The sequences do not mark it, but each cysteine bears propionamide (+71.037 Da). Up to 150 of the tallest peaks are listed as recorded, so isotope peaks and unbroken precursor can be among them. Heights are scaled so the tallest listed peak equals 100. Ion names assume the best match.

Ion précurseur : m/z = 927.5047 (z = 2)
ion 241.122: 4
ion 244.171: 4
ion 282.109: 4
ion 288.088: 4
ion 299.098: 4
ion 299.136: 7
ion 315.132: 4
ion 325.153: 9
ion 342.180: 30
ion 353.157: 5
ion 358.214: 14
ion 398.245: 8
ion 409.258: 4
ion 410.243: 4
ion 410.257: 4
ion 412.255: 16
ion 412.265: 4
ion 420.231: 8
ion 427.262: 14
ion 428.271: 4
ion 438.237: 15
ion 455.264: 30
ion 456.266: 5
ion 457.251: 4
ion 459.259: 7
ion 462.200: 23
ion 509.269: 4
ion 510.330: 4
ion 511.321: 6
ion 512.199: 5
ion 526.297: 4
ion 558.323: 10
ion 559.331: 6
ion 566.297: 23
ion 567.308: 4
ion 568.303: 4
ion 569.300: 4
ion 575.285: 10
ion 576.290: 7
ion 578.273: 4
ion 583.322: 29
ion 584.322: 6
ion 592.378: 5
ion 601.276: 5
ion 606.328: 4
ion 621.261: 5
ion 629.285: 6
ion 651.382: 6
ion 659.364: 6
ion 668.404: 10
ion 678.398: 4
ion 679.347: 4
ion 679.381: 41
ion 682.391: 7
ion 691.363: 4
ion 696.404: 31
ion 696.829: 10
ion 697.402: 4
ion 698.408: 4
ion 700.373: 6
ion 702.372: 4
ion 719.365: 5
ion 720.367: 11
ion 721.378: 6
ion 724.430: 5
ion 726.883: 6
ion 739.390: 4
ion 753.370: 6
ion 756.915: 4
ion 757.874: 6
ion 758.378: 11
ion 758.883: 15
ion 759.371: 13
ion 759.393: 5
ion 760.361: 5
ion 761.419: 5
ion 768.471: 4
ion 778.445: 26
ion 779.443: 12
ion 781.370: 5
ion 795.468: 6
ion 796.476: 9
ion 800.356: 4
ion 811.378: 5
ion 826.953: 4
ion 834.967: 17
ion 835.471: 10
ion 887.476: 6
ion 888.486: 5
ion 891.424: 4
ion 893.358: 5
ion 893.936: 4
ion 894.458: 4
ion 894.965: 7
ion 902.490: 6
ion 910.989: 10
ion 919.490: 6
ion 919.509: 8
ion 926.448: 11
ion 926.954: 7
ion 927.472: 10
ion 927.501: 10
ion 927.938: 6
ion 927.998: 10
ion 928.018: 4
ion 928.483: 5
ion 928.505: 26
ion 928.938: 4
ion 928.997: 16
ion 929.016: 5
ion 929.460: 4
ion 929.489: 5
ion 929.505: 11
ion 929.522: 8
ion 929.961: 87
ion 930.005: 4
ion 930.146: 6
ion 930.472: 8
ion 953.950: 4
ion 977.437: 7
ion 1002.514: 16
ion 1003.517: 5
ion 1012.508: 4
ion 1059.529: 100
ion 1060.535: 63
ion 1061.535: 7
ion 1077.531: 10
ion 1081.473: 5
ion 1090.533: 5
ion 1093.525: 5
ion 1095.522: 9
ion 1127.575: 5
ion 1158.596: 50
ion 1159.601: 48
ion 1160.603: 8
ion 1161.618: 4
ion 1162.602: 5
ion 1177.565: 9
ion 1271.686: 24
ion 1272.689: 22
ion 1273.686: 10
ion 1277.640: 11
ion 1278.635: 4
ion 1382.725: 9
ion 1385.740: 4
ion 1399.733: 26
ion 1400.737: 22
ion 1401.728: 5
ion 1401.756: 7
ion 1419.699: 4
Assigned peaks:
* 325.153 = b4-NH3
* 342.180 = b4
* 358.214 = y3
* 412.255 = internal GIQI
* 438.237 = b5-NH3
* 455.264 = b5
* 456.266 = b5 M+1
* 459.259 = y4
* 558.323 = y5
* 559.331 = y5 M+1
* 566.297 = b6-NH3
* 583.322 = b6
* 584.322 = b6 M+1
* 659.364 = y6
* 668.404 = a7
* 678.398 = b7-H2O
* 679.381 = b7-NH3
* 691.363 = y13-H2O++
* 696.404 = b7
* 697.402 = b7 M+1
* 700.373 = y13++
* 756.915 = y14++
* 778.445 = b8-NH3
* 779.443 = b8-NH3 M+1
* 795.468 = b8
* 834.967 = y16++
* 835.471 = y16++ M+1
* 887.476 = y8
* 888.486 = y8 M+1
* 927.501 = prec++
* 927.998 = prec++ M+1
* 1002.514 = y9
* 1003.517 = y9 M+1
* 1059.529 = y10
* 1060.535 = y10 M+1
* 1061.535 = y10 M+2
* 1158.596 = y11
* 1159.601 = y11 M+1
* 1160.603 = y11 M+2
* 1271.686 = y12
* 1272.689 = y12 M+1
* 1273.686 = y12 M+2
* 1382.725 = y13-NH3
* 1399.733 = y13
* 1400.737 = y13 M+1
* 1401.728 = y13 M+2
Best candidate: ANVGIQIVGDDLTVTNPK
Probability: 99%
Elemental formula: C80H136N22O28
Precursor mass error: +2.9 ppm
Cleavages seen: 12 of 17
Protein match: Gamma-enolase (ENO2, P09104)
Protein's organism: Homo sapiens
Neutral mass: 1852.995 Da
Order taken from the database: A1-N2, V3-G4, D11-L12, N16-K18

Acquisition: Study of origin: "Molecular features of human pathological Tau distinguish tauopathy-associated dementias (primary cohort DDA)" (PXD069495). Biological source: Homo sapiens. Sample details: material: cerebral cortex; clinical group: chronic traumatic encephalopathy; extract: sarkosyl-insoluble fraction. The protein sample was treated with trypsin for digestion. The spectra were recorded on timsTOF Pro.